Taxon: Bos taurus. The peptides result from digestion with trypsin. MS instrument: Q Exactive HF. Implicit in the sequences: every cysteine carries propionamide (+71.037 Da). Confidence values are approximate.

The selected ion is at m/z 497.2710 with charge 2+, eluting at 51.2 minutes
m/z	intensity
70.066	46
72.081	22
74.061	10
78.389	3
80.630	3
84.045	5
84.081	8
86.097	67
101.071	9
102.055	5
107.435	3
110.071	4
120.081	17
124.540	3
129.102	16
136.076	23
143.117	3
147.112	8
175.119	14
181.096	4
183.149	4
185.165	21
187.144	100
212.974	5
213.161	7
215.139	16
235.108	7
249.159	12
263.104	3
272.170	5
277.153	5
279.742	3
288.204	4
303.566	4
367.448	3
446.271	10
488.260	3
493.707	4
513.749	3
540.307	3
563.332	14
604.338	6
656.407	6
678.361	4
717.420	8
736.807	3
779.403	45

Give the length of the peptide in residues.
Residue count: 8.

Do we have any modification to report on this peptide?
None.

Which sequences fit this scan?
TITDQFLR
Estimated confidence: 0.98

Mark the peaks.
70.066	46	unknown
72.081	22	unknown
74.061	10	a1+
78.389	3	unknown
80.630	3	unknown
84.045	5	immonium Q-NH3
84.081	8	unknown
86.097	67	immonium L/I
101.071	9	immonium Q
102.055	5	unknown
107.435	3	unknown
110.071	4	unknown
120.081	17	immonium F
124.540	3	unknown
129.102	16	unknown
136.076	23	unknown
143.117	3	unknown
147.112	8	unknown
175.119	14	y1+
181.096	4	unknown
183.149	4	unknown
185.165	21	unknown
187.144	100	a2+
212.974	5	unknown
213.161	7	unknown
215.139	16	b2+
235.108	7	unknown
249.159	12	unknown
263.104	3	unknown
272.170	5	unknown
277.153	5	unknown
279.742	3	unknown
288.204	4	y2+
303.566	4	unknown
367.448	3	unknown
446.271	10	unknown
488.260	3	parent-H2O++
493.707	4	unknown
513.749	3	unknown
540.307	3	unknown
563.332	14	y4+
604.338	6	unknown
656.407	6	unknown
678.361	4	y5+
717.420	8	unknown
736.807	3	unknown
779.403	45	y6+